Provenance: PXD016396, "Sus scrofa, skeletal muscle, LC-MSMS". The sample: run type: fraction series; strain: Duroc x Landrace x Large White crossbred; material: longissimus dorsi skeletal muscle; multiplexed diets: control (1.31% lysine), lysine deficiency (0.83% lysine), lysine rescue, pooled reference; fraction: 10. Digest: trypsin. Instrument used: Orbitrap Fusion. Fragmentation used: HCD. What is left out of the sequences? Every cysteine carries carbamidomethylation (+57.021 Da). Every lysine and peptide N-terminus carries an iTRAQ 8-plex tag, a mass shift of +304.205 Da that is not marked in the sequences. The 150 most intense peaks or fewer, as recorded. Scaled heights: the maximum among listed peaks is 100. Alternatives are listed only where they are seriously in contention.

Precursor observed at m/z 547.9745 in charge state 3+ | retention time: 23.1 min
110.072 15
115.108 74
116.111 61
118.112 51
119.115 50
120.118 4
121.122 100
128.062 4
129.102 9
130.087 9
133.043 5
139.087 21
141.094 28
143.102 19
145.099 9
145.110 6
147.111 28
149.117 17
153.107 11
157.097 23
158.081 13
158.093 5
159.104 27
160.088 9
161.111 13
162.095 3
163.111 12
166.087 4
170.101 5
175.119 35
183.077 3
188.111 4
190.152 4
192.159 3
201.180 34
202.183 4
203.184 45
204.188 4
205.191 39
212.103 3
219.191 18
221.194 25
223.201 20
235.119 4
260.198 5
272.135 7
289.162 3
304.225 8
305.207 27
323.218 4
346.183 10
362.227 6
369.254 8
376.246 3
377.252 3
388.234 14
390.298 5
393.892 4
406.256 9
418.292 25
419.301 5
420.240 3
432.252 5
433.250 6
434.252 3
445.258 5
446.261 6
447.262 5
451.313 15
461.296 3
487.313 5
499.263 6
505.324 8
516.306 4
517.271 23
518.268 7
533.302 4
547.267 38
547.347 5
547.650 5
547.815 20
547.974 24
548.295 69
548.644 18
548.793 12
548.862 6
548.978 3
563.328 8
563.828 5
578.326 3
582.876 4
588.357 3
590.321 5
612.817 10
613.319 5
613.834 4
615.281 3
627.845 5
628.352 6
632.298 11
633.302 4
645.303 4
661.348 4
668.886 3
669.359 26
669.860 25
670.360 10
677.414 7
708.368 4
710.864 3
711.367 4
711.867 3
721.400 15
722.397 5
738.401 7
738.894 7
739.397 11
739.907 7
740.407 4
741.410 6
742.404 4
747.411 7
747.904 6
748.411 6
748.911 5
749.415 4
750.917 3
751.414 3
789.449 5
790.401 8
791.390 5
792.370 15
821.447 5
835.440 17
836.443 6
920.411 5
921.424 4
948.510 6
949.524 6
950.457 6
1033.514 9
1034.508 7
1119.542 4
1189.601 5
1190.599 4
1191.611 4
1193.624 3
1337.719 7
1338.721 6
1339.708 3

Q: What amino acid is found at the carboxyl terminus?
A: That is arginine (R).

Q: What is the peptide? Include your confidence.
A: ICKDEVNR
Probability: 0.99

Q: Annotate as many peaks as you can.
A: 115.108 is reporter ion, 116.111 is reporter ion, 118.112 is reporter ion, 119.115 is reporter ion, 120.118 is reporter ion, 121.122 is reporter ion, 133.043 is immonium C(cam), 158.093 is y1-NH3, 175.119 is y1, 272.135 is y2-NH3, 289.162 is y2, 388.234 is y3, 390.298 is a1, 418.292 is b1, 499.263 is y4-H2O, 517.271 is y4, 547.974 is precursor³⁺, 563.328 is b4²⁺, 563.828 is b4²⁺ 13C, 578.326 is b2, 612.817 is y7²⁺, 613.319 is y7²⁺ 13C, 615.281 is y5-NH3, 627.845 is b5²⁺, 628.352 is b5²⁺ 13C, 632.298 is y5, 633.302 is y5 13C

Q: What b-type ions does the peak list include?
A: b1, b2, b4 and b5.